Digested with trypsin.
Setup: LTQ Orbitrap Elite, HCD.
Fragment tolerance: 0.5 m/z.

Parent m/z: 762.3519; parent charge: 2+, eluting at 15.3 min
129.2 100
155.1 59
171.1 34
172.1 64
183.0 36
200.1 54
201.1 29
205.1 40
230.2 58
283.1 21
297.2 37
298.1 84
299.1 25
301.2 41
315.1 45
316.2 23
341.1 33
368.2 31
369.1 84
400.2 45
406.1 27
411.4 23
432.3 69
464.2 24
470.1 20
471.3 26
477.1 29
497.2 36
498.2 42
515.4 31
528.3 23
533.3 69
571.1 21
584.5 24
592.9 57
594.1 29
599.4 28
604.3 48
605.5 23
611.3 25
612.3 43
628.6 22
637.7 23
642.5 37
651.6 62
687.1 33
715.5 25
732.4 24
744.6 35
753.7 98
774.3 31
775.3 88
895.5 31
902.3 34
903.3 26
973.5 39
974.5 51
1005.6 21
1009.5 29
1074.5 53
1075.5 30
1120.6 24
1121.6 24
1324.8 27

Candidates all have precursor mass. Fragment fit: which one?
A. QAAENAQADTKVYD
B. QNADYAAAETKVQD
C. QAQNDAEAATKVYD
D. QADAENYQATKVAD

Select D (QADAENYQATKVAD). How many b and y ions does each candidate match? 6 for A, 1 for B, 4 for C and 11 for D.

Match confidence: confident
Labelled peaks:
172.1,a2
183.0,b2-NH3
200.1,b2
205.1,y2
297.2,b3-H2O
298.1,b3-NH3
315.1,b3
368.2,b4-H2O
369.1,b4-NH3
432.3,y4
497.2,b5-H2O
498.2,b5-NH3
533.3,y5
604.3,y6
611.3,b6-H2O
612.3,b6-NH3
732.4,y7
753.7,prec-H2O^2+
774.3,b7-H2O
895.5,y8
902.3,b8-H2O
1009.5,y9
1120.6,y10-H2O
1324.8,y12